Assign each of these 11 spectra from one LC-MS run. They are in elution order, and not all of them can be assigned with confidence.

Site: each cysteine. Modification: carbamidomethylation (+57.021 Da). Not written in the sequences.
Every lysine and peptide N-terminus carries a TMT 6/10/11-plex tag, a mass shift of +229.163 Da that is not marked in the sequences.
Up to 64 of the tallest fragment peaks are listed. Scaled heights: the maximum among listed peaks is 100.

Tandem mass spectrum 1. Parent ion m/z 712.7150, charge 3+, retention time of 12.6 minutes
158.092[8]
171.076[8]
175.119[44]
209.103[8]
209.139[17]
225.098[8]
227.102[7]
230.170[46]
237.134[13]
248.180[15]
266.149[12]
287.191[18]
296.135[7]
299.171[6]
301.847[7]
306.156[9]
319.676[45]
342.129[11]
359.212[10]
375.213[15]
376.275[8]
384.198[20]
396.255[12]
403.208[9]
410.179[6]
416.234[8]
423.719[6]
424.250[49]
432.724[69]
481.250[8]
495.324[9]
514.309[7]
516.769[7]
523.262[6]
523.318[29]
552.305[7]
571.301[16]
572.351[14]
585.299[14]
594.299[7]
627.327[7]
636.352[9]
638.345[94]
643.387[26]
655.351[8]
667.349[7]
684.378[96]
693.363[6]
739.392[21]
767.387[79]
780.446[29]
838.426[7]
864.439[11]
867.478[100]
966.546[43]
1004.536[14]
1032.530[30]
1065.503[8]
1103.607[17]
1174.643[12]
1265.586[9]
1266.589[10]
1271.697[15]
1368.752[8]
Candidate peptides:
1. GHVDEPPAHVSHANLAVR as its M+1 isotope (0.99)
Measured neutral mass: 2135.123 Da (M+1 peak) | Residues whose order the peaks leave open: N14-V17
Identified fragments: y8 867.478, b4 638.345, b5 767.387, b6++ 432.724, b2 424.250, whole tag 230.170, b4++ 319.676, y1 175.119, y9 966.546, b8 1032.530, y7 780.446, b3 523.318, y6 643.387, a5 739.392, b5++ 384.198, b1 287.191, internal HV-CO 209.139, y10 1103.607, y16+++ 571.301, y12 1271.697, a8 1004.536, y5 572.351, b9++ 585.299, internal HV 237.134, y11 1174.643, a2 396.255, internal PPA 266.149, b6 864.439, internal DEP 342.129, a3 495.324, internal PAH 306.156, y12++ 636.352, internal PPAH 403.208, internal SH 225.098, y13 1368.752, y1-NH3 158.092, b7++ 481.250, internal AH 209.103, b8++ 516.769, y10++ 552.305, internal SHA 296.135, internal EP 227.102, internal SHAN 410.179, internal ANL 299.171, b6-H2O++ 423.719

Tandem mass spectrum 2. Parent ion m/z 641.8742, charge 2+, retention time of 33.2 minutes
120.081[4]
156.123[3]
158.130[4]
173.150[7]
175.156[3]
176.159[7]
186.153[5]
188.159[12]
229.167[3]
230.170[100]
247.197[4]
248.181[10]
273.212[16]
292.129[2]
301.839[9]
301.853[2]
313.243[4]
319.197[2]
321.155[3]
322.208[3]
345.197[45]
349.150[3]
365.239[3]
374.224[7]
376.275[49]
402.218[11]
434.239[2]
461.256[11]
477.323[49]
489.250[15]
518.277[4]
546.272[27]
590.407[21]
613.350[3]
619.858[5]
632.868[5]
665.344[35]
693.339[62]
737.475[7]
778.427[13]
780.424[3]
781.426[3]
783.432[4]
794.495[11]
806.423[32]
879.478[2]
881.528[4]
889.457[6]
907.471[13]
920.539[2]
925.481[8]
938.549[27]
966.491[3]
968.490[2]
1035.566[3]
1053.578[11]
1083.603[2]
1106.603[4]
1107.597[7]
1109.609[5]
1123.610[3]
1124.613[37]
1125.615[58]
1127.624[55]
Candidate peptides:
1. DGSGFITK (0.99)
Precursor mass error: +0.3 ppm | Measured neutral mass: 1281.734 Da | Termini: one end was not made by the enzyme | Residues whose order the peaks leave open: none
Identified fragments: whole tag 230.170, b5 693.339, y2 477.323, y1 376.275, b1 345.197, a5 665.344, b6 806.423, b4 546.272, y7 938.549, y3 590.407, b3 489.250, b7 907.471, a6 778.427, b2 402.218, y5 794.495, a3 461.256, a2 374.224, y4 737.475, b7-H2O 889.457, prec-H2O++ 632.868, y6 881.528, a4 518.277, Imm-F 120.081, internal GSGF 349.150, y7-H2O 920.539, internal SGF 292.129, a7 879.478

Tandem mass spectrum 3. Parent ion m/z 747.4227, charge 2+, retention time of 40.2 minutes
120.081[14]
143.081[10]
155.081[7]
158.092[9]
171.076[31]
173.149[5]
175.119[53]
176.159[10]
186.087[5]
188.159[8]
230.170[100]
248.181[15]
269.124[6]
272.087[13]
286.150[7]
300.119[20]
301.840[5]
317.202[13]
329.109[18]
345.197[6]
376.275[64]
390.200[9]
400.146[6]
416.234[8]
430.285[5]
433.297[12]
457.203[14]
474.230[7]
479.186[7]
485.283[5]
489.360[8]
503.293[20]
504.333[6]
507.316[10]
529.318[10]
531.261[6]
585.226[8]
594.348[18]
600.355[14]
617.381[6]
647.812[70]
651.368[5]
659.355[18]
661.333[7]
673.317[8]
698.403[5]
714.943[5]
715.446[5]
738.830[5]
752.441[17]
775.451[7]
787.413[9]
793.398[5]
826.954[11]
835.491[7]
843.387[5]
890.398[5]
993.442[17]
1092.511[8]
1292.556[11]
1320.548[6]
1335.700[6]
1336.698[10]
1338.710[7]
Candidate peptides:
1. SINDQLSMK (0.99)
Precursor mass error: -1.1 ppm | Measured neutral mass: 1492.831 Da | Termini: one end was not made by the enzyme | Residues whose order the peaks leave open: N3-D4
Identified fragments: whole tag 230.170, y1 376.275, b4 659.355, y3 594.348, b1 317.202, y2 507.316, b5 787.413, y5 835.491, b2 430.285

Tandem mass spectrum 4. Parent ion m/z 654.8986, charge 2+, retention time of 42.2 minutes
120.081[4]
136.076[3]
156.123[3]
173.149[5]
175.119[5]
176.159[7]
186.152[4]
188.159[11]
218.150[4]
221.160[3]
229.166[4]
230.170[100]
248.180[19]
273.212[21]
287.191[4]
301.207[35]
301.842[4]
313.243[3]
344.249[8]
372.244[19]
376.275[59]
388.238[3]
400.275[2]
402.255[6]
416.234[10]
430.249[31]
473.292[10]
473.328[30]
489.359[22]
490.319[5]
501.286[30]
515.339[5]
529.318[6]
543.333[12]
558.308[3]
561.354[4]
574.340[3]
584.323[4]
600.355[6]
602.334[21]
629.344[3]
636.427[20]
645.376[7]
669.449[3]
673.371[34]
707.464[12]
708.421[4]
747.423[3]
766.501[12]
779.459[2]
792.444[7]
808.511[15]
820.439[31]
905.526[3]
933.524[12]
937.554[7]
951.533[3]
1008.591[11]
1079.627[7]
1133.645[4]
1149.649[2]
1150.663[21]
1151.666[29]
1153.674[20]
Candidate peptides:
1. GEIAFANK as its M+1 isotope (0.90)
Measured neutral mass: 1307.783 Da (M+1 peak) | Residues whose order the peaks leave open: none
Identified fragments: whole tag 230.170, y1 376.275, b2 416.234, y2-NH3 473.292, b4 600.355, b3 529.318, y2 490.319, y4 708.421, Imm-F 120.081, b1 287.191, y3 561.354, b5 747.423, a2 388.238, y5 779.459

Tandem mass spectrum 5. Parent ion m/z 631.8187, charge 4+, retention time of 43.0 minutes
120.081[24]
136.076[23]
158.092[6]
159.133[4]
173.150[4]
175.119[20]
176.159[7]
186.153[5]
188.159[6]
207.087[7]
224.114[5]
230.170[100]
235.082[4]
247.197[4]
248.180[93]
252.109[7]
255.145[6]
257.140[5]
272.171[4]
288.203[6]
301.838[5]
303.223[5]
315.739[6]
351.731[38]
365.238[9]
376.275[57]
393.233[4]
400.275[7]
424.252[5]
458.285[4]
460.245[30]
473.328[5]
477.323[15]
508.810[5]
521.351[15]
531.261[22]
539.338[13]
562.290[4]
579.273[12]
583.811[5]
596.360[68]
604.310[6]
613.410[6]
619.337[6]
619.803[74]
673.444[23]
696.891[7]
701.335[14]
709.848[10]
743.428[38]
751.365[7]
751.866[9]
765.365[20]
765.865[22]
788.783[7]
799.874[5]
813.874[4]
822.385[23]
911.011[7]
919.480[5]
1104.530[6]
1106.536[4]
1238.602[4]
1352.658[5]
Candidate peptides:
1. YSRPADGFDYQNHFGYK as its M+1 isotope (0.99)
Measured neutral mass: 2523.246 Da (M+1 peak) | Residues whose order the peaks leave open: S2-D6, G7-F8
Identified fragments: whole tag 230.170, b9++ 619.803, y3 596.360, y1 376.275, y4 743.428, b6++ 460.245, Imm-F 120.081, b12++ 822.385, Imm-Y 136.076, y10-NH3++ 765.865, b11++ 765.365, b10++ 701.335, y2 539.338, a1 365.238, internal NH 252.109, b3-NH3 619.337, b6 919.480, internal NH-CO 224.114, b9 1238.602, b12-NH3++ 813.874, b8-NH3 1106.536, b8++ 562.290, b1 393.233

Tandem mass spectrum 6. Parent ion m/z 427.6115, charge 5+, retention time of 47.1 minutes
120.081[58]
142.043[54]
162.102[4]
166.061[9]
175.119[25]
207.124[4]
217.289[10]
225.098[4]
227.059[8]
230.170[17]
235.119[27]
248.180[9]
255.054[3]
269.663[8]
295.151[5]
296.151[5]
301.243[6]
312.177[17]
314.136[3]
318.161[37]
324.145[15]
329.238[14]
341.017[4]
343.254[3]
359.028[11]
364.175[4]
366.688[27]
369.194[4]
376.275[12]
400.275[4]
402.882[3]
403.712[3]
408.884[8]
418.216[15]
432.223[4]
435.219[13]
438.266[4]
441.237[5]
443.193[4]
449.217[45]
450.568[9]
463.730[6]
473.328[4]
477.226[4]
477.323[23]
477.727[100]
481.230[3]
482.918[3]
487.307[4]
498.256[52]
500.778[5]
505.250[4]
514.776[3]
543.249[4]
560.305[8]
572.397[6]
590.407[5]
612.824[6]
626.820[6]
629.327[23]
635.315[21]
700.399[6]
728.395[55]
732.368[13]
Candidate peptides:
1. PCCVHGMAIFPHWHR (0.75)
Measured neutral mass: 2133.021 Da
Identified fragments: Imm-F 120.081, y3 498.256, y4++ 318.161, y5++ 366.688, y1 175.119, y4 635.315, y2 312.177, whole tag 230.170, y5 732.368, y2-NH3 295.151, y3-NH3 481.230

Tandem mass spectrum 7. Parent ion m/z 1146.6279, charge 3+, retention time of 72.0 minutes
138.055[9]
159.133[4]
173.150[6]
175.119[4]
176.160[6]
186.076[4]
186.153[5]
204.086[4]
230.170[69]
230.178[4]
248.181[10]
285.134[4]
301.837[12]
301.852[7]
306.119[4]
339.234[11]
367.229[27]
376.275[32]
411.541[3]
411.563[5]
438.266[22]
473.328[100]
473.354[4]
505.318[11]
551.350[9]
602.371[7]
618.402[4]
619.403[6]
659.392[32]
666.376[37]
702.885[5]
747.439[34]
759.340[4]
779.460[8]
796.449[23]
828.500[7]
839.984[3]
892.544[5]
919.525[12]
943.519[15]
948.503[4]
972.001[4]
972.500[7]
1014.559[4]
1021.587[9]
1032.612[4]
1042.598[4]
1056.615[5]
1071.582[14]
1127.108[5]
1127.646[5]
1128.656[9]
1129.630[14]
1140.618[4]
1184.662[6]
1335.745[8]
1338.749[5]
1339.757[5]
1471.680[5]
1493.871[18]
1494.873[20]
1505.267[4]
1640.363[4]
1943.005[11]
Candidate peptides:
1. HALDLLEKDPSAGGFNQLGAFHGEPK as its M+2 isotope (0.99)
Measured neutral mass: 3436.862 Da (M+2 peak) | Residues whose order the peaks leave open: K8-D9, P10-Q17
Identified fragments: y2 473.328, whole tag 230.170, b4 666.376, b9++ 747.439, y1 376.275, y4 659.392, b1 367.229, y5 796.449, b2 438.266, b9 M+1 1494.873, b9 1493.871, y6 943.519, y8 1071.582, a1 339.234, y17 1943.005, b7 1021.587, b3 551.350, b5 779.460, y3 602.371, y17++ M+1 972.500, y9 1184.662, b6 892.544, y17++ 972.001, internal FH 285.134, y7 1014.559

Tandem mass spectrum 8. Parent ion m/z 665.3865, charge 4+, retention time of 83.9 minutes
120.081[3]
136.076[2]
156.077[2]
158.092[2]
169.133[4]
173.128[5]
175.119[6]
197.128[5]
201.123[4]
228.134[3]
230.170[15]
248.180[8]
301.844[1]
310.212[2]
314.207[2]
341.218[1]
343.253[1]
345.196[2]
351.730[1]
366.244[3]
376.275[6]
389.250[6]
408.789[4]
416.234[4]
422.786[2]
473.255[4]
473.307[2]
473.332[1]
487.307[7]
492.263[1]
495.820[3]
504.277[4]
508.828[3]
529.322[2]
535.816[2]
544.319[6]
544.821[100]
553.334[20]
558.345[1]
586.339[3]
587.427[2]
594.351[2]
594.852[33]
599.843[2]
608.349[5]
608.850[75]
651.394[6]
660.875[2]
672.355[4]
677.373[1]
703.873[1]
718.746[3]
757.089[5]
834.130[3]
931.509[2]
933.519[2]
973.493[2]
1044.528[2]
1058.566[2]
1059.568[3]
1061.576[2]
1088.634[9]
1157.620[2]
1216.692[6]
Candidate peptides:
1. ADGLQGSVDRLKLQVDDLTR as its M+1 isotope (0.50)
Measured neutral mass: 2657.517 Da (M+1 peak)
Identified fragments: whole tag 230.170, y1 175.119, y3 389.250, b17+++ 757.089, y4 504.277, b3 473.255, b2 416.234, b4 586.339, b16+++ 718.746, y11+++ 529.322, y1-NH3 158.092, prec-NH3++++ 660.875, a4 558.345

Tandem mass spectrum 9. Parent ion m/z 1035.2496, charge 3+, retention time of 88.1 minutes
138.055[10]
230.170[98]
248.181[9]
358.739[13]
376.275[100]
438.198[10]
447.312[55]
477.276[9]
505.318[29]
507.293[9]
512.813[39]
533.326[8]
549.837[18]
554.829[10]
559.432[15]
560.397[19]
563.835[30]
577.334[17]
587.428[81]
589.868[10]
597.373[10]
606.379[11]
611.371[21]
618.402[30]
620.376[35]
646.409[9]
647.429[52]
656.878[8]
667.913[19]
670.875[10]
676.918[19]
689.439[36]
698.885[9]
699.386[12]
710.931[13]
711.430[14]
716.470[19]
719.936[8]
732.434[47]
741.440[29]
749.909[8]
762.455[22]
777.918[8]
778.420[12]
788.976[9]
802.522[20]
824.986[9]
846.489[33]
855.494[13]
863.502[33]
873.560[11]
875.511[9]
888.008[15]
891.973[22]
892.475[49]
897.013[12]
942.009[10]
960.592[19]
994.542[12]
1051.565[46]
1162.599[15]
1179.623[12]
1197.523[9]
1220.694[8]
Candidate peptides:
1. KPPQDEWGTGLDVMQSALALEK as its M+3 isotope (0.85)
Measured neutral mass: 3102.727 Da (M+3 peak) | Residues whose order the peaks leave open: P2-D5, W7-G8, T9-G10, L11-D12, V13-Q15
Identified fragments: y1 376.275, whole tag 230.170, b1 587.428, b12++ M+1 892.475, b5++ 512.813, y4 689.439, y3 618.402, y2 505.318, b12++ 891.973, y5 802.522, y7 960.592, b6++ 577.334, a1 559.432, b8++ M+1 699.386, b10++ M+1 778.420, y6 873.560, internal PPQD 438.198, b8++ 698.885, b10++ 777.918

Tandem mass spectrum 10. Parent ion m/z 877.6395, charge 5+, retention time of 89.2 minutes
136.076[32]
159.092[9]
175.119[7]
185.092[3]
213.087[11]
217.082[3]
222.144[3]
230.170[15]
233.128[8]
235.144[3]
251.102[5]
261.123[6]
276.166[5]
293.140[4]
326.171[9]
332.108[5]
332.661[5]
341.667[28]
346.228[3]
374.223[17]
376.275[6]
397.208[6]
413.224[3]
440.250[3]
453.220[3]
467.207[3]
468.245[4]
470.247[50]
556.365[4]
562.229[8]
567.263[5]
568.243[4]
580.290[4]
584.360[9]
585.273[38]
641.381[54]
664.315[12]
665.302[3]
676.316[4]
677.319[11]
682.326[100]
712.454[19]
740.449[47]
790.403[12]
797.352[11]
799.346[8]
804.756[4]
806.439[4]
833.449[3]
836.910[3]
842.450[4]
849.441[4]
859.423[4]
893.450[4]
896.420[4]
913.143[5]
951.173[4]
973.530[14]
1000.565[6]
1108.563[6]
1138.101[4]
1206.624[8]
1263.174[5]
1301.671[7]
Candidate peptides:
1. GSPIGVPYWDWTKPMTHLPDLAASEDYVDPN(+0.98)GHTR as its M+2 isotope (0.90)
Measured neutral mass: 4383.161 Da (M+2 peak) | Residues whose order the peaks leave open: G1-S2, P3-I4, P7-Y8, W9-D10, W11-K13, P14-T16, P19-D20, L21-D26
Identified fragments: y6 682.326, b5 641.381, y4 470.247, b6 740.449, y5 585.273, Imm-Y 136.076, y6++ 341.667, a6 712.454, b2 374.223, whole tag 230.170, b13++ 973.530, y6-H2O 664.315, y7 797.352, internal PD 213.087, internal LPD 326.171, Imm-W 159.092, b4 584.360, b17++ 1206.624, internal PY-CO 233.128, internal PYWD 562.229, y1 175.119, b10 1301.671, internal PDLA 397.208, internal PY 261.123, b26+++ 1108.563, b8 1000.565, y5-H2O 567.263, b18++ 1263.174, y6-H2O++ 332.661, internal SED 332.108, b20+++ 913.143, y2 276.166, y5-NH3 568.243, b17+++ 804.756, internal PMTHL 580.290, internal PDLAA 468.245, y8 896.420, a4 556.365, b18+++ 842.450, y5++ 293.140, b16++ 1138.101, internal SP 185.092, a2 346.228, y6-NH3 665.302, y3 413.224, internal PMTH 467.207, internal SE 217.082, y4-NH3 453.220

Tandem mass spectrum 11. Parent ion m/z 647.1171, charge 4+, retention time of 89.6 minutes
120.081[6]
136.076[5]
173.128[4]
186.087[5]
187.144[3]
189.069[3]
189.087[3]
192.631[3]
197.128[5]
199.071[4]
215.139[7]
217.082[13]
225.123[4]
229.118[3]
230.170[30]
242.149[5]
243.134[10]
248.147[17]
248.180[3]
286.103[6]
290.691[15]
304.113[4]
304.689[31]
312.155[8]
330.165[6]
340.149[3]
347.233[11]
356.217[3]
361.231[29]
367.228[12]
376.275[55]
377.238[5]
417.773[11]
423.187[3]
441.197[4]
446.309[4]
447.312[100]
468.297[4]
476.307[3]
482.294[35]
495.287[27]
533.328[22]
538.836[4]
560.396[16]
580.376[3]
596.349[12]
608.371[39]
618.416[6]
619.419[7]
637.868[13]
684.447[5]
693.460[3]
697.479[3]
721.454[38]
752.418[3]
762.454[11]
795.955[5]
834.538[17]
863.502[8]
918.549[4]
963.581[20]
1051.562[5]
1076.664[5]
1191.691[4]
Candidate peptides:
1. HQLIIEIDTLQGMTDSLAK as its M+1 isotope (0.99)
Measured neutral mass: 2584.439 Da (M+1 peak) | Residues whose order the peaks leave open: T9-Q11, D15-S16
Identified fragments: y2 447.312, y1 376.275, b3 608.371, b4 721.454, b6++ 482.294, b3++ 304.689, whole tag 230.170, b4++ 361.231, b2 495.287, b6 963.581, b5 834.538, b2++ 248.147, y3 560.396, internal DT 217.082, b9-H2O++ 637.868, b1 367.228, b8++ 596.349, b5++ 417.773, y5 762.454, internal IE 243.134, y6 863.502, internal IDT-H2O 312.155, internal TL 215.139, internal IDT 330.165, internal TDS-H2O 286.103, b7 1076.664, internal QG 186.087, internal QL 242.149, b12++ 795.955, internal TL-H2O 197.128, y8 1051.562, b7++ 538.836, b8 1191.691, internal IE-H2O 225.123, internal DT-H2O 199.071, internal TDS 304.113, a4 693.460, internal TL-CO 187.144, a3 580.376, internal ID 229.118, internal GM 189.069, internal IIE 356.217, internal DT-CO 189.087

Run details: Material from Haliotis discus hannai was analysed. Sample conditions: run type: fraction series; material: cerebral ganglion; time of day: 00:00 (group D) and 12:00 (group L) mixed in TMT set. Enzyme: trypsin. The fragmentation method was HCD, and the measurements were made on LTQ FT.